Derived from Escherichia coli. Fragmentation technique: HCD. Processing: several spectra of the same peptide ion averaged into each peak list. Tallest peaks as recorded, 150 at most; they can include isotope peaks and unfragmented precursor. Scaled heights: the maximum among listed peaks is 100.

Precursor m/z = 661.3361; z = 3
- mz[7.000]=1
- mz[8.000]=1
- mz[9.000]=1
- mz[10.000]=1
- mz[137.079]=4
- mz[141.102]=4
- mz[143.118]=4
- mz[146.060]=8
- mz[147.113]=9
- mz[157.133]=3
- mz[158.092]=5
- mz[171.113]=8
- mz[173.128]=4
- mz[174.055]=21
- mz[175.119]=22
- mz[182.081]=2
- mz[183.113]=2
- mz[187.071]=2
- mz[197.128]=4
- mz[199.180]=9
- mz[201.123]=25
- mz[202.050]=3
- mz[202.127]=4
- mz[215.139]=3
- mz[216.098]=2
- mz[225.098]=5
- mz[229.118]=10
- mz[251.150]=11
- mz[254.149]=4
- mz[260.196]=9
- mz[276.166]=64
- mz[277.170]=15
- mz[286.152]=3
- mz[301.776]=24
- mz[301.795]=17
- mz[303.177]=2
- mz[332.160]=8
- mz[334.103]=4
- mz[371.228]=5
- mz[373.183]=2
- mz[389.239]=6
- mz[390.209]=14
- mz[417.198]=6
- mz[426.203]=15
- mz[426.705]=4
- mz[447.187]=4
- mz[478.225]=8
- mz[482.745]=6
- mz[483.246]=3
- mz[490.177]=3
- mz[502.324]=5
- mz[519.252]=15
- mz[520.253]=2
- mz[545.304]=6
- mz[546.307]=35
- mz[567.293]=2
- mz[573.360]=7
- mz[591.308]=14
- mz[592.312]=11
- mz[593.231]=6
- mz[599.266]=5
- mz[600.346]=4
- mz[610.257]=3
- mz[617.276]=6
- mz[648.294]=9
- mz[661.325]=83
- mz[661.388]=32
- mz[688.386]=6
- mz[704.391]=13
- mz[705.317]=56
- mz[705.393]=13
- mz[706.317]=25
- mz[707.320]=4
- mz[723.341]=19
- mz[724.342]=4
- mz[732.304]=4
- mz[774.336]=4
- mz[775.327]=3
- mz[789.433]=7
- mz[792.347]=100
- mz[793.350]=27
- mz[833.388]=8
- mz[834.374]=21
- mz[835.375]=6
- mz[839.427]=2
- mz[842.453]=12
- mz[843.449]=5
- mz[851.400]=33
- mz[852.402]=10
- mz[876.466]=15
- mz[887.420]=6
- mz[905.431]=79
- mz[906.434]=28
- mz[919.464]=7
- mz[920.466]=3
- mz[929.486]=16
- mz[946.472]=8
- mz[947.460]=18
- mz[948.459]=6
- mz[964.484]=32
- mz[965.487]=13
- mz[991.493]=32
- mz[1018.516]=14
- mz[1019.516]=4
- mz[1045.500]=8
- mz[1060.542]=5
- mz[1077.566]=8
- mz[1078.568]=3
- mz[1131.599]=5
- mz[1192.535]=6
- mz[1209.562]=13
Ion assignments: y1 +R at 175.119, y2 +Q at 303.177, y3 +S at 390.209, y4 +E at 519.252, y5 +E at 648.294, y6 +G at 705.317, y7 +S at 792.347, y8 +L at 905.431, y9 +I at 1018.516, y10 +L at 1131.599, b6 at 610.257, b7 +I at 723.341, b8 +Q at 851.400, b8^2 at 426.203, b9 +L at 964.484, b9^2 at 482.745, b10 +I at 1077.566, y2-17 at 286.152, y3-17 at 373.183, y7-18 at 774.336, y7-17 at 775.327, y8-18 at 887.420, b6-17 at 593.231, b8-18 at 833.388, b8-17 at 834.374, b8-18^2 at 417.198, b9-18 at 946.472, b9-17 at 947.460, b10-17 at 1060.542, a2 at 158.092, precursor^2 at 991.493, internal GI-28 at 143.118, internal GI at 171.113, internal LS-28 at 173.128, internal LS-18 at 183.113, internal GE at 187.071, internal LS at 201.123, internal SQ at 216.098, internal ILSG at 371.228, internal LS M+1 at 202.127, b8^2 M+1 at 426.705, b9^2 M+1 at 483.246, y4 M+1 at 520.253, y6 M+1 at 706.317, y6 M+2 at 707.320, b7 M+1 at 724.342, y7 M+1 at 793.350, b8-17 M+1 at 835.375, b8 M+1 at 852.402, y8 M+1 at 906.434, b9-17 M+1 at 948.459, b9 M+1 at 965.487, y9 M+1 at 1019.516, b10 M+1 at 1078.568
Best hit: QGEHTGIQLILSGEESQR 99%
Modifications: none | Explained intensity: 56% | Cleavages seen: 12 of 17 | From protein: Murein hydrolase activator EnvC (envC, P37690) | Protein positions: 127-144 | Taxon: Escherichia coli | Order not shown by the fragments: Q1-G6